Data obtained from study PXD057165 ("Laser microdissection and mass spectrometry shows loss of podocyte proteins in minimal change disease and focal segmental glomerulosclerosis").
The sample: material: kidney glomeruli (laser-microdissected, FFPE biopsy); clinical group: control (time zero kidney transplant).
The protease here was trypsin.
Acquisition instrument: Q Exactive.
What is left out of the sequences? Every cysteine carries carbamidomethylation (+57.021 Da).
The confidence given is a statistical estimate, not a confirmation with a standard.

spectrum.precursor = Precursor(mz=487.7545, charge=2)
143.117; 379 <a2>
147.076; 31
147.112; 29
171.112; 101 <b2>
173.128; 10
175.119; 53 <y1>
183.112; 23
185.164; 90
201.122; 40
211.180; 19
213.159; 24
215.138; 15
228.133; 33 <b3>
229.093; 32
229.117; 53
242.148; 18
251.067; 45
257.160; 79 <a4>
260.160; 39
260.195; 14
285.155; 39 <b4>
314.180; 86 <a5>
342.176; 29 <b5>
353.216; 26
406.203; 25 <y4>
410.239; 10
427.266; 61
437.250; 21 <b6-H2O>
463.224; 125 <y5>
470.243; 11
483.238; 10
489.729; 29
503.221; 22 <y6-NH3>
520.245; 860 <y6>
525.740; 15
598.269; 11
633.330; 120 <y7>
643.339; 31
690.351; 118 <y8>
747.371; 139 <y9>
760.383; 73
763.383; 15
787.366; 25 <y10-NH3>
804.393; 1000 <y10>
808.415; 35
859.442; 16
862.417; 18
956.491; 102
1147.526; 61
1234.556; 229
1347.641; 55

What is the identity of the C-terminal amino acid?
That is arginine (R).

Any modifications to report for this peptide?
No, none.

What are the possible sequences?
GIGGGIGGGSSR
ID confidence: 99%

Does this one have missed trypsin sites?
No site was missed.

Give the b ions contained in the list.
b2, b3, b4 and b5.

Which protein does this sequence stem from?
Keratin, type I cytoskeletal 14 (KRT14, P02533), residues 19 to 30; it is shared, with other genes numbering 1.

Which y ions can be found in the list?
y1, y4, y5, y6, y7, y8, y9 and y10.